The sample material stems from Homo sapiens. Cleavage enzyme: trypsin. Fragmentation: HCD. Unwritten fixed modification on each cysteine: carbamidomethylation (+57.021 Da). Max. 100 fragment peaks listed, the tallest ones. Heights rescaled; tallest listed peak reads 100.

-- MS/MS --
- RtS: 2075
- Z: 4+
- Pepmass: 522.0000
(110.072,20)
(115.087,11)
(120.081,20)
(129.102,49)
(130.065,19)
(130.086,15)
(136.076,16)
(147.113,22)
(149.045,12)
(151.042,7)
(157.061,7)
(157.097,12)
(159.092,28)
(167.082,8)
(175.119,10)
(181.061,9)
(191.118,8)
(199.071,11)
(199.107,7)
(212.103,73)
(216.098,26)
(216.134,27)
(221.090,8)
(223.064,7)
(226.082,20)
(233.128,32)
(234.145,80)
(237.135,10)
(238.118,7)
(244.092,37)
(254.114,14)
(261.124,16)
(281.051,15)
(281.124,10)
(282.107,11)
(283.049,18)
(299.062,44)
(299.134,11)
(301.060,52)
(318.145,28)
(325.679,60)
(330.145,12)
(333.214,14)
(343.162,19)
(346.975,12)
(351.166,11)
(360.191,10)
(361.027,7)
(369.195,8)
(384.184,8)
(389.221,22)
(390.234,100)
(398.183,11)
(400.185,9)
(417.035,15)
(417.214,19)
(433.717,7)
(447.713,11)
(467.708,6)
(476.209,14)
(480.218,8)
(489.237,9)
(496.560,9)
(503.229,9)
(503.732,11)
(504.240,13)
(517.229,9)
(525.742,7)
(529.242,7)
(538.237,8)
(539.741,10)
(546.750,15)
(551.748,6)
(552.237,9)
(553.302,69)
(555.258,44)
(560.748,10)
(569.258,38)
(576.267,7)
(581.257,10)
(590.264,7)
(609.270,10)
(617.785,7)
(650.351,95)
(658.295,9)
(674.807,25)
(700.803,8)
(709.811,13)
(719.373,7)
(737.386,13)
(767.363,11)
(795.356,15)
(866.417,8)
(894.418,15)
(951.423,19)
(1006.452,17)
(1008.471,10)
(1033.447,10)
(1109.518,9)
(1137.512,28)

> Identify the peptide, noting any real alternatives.
NEVHEREGWPNSPYGVSK (0.99)

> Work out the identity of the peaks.
mz,ion
147.113,y1
234.145,y2
333.214,y3
390.234,y4
553.302,y5
650.351,y6
325.679,y6++
737.386,y7
369.195,y7++
244.092,b2
343.162,b3
480.218,b4
609.270,b5
894.418,b7
447.713,b7++
951.423,b8
1137.512,b9
569.258,b9++
617.785,b10++
674.807,b11++
129.102,y1-H2O
130.086,y1-NH3
216.134,y2-H2O
719.373,y7-H2O
360.191,y7-H2O++
417.214,y8-H2O++
226.082,b2-H2O
467.708,b8-NH3++
560.748,b9-NH3++
709.811,b12-NH3++
216.098,a2
866.417,a7
1109.518,a9
157.097,GV internal
212.103,PN internal
221.090,YG internal
233.128,PY-CO internal
237.135,VH internal
261.124,PY internal
281.124,PNS-H2O internal
299.134,PNS internal
318.145,PYG internal
398.183,WPN internal
110.072,imm(H)
136.076,imm(Y)
159.092,imm(W)

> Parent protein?
Carbonyl reductase [NADPH] 3 (CBR3, O75828), residues 181 to 198.

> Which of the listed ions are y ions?
y1, y2, y3, y4, y5, y6 and y7.

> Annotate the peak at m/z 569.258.
Ion b9++ is the peak at m/z 569.258: the first 9 residues (NEVHEREGW), charge 2+.